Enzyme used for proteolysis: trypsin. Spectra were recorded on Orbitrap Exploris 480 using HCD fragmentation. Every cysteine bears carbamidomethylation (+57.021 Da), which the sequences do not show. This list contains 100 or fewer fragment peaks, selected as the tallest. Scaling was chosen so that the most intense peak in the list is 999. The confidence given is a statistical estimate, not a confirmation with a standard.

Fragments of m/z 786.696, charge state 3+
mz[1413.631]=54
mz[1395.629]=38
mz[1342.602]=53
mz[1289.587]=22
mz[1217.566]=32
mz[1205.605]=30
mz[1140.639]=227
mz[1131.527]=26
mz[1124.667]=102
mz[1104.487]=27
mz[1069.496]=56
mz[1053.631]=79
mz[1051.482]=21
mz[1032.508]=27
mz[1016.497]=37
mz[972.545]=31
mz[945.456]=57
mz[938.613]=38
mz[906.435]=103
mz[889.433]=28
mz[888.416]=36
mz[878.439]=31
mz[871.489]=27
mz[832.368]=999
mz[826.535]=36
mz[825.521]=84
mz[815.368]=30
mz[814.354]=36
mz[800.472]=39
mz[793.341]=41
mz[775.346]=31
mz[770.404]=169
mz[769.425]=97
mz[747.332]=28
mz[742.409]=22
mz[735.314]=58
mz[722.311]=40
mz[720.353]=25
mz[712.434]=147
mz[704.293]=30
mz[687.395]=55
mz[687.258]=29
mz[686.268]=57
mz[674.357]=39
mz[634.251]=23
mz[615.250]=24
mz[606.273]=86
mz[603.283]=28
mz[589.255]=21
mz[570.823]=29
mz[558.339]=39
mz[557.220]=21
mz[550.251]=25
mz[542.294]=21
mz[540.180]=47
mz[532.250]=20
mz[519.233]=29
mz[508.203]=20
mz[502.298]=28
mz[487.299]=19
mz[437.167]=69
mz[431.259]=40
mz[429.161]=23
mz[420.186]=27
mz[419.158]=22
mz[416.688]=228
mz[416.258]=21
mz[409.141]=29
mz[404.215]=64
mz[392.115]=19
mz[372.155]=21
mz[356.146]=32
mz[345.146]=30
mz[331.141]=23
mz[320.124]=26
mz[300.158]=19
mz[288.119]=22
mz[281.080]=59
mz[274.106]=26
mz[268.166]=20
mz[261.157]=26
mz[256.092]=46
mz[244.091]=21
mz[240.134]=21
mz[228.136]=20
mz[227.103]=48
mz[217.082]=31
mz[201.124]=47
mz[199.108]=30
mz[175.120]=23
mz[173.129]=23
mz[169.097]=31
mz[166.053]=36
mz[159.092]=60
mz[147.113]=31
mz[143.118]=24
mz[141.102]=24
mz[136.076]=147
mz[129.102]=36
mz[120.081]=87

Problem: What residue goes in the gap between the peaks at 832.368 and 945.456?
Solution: Spacing 113.088 -> leucine or isoleucine (L/I), residue mass 113.084.

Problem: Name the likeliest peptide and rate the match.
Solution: WGSLYDALYGTDAIPESDGAEK
Confidence in the match: 99%

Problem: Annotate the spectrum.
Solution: y1-H2O 129.102, immonium Y 136.076, y1 147.113, immonium W 159.092, SL-CO internal 173.129, PE-CO internal 199.108, SL internal 201.124, TD internal 217.082, PE internal 227.103, DGA internal 244.091, GTD-H2O internal 256.092, GTD internal 274.106, TDA internal 288.119, DAL internal 300.158, b3 331.141, y4 404.215, y8 2+ 416.688, PESD internal 429.161, YGTD internal 437.167, y5 519.233, PESDGA internal 557.220, y6-NH3 589.255, y6 606.273, b6-H2O 704.293, b6 722.311, y7 735.314, b7-H2O 775.346, b7 793.341, y8-H2O 814.354, y8 832.368, a8 878.439, b8-H2O 888.416, b8 906.435, y9 945.456, y10 1016.497, b9-H2O 1051.482, b9 1069.496, y11 1131.527, y13 1289.587, b12 1342.602, b13-H2O 1395.629, b13 1413.631
Apparently also in the isolation window: FGDGAADILPLAGLNK (2+), giving y2 261.157, b3 320.124, y4 431.259, y5 502.298, b7 634.251, y7 712.434, b8 747.332, y8 825.521, y10 1053.631, y11 1124.667